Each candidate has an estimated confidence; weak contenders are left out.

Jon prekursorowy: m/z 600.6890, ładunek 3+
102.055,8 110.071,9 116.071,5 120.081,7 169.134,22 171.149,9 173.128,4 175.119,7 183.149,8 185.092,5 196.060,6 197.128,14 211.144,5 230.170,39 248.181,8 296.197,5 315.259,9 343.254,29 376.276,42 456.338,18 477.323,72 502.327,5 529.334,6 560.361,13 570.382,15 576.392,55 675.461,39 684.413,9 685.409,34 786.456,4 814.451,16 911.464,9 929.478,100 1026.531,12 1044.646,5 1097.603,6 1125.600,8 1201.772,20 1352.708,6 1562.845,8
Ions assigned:
* 376.276 = y1
* 477.323 = y2
* 576.392 = y3
* 675.461 = y4
* 343.254 = b1
* 456.338 = b2
* 570.382 = b3
* 685.409 = b4
* 814.451 = b5
* 929.478 = b6
* 1026.531 = b7
* 1125.600 = b8
* 911.464 = b6-18
* 315.259 = a1
* 786.456 = a5
* 1097.603 = a8
* 169.134 = int PV-28
* 197.128 = int PV
* 296.197 = int PVV
* 102.055 = E immonium
* 230.170 = intact tag
Likeliest peptide: [TMT6plex]-LLNDEDPVVVTK[TMT6plex] (99%)
Mods: a TMT 6/10/11-plex tag on the N-terminus and a TMT 6/10/11-plex tag on K12 | Molecular formula: C75[13C]8H140N16[15N]2O25 | Share of listed intensity explained: 79% | Protein match: Junction plakoglobin (JUP, P14923) | Residues: 150-161 | Species: Homo sapiens

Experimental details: Sample source (organism): Homo sapiens. Recorded for this sample: material: esophageal biopsy; multiplexed: Barrett's esophagus, paired adjacent normal and non-Barrett's control biopsies. The proteins underwent trypsin digestion. Instrument: Q Exactive HF-X. The software merged each recognised isotope cluster into one peak at charge 1.